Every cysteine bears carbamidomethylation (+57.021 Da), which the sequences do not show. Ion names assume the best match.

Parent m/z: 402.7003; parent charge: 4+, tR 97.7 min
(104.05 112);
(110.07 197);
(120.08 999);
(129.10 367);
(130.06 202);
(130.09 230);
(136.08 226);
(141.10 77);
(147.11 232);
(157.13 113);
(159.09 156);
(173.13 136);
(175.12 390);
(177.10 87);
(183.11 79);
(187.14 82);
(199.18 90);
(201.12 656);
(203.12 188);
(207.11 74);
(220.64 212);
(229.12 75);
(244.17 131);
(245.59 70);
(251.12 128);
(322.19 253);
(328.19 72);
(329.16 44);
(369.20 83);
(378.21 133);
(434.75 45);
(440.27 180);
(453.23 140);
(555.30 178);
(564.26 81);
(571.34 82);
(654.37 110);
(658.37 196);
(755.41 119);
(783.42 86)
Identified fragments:
* 175.12 = y1 +R
* 440.27 = y3 +HK
* 220.64 = y3²⁺
* 555.30 = y4 +D
* 654.37 = y5 +V
* 755.41 = y6 +T
* 378.21 = y6²⁺
* 434.75 = y7²⁺ +L
* 369.20 = y6-H2O²⁺
* 251.12 = a2
* 173.13 = TV-CO internal
* 183.11 = TV-H2O internal
* 201.12 = TV internal
* 104.05 = M immonium
* 110.07 = H immonium
* 120.08 = F immonium
* 159.09 = W immonium
Candidate: FMQWM[+15.9949]LTVDHKR
Confidence in the match: favoured
Other candidates: FM[+15.9949]QWMLTVDHKR (outside chance)
Same sequence; the site is what is uncertain.

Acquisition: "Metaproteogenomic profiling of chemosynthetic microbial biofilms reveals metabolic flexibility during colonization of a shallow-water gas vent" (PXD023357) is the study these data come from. Proteins extracted in Laemmli buffer with DTT, sonication, 95 °C, then urea; SDS-PAGE in-gel tryptic digest; label-free nanoLC-MS/MS on C18 with Q Exactive HF, data-dependent top-20 HCD; X!Tandem search against metagenomes. Experimental condition: organism: microbial mat metagenome (Epsilon- and Gammaproteobacteria); material: filamentous microbial biofilm; setting: shallow-water marine gas vent, about 3 m depth; extract: total protein, Laemmli buffer and urea, in-gel trypsin digest; method: label-free nanoLC-MS/MS, C18, Q Exactive HF, data-dependent acquisition. Digestion enzyme: trypsin.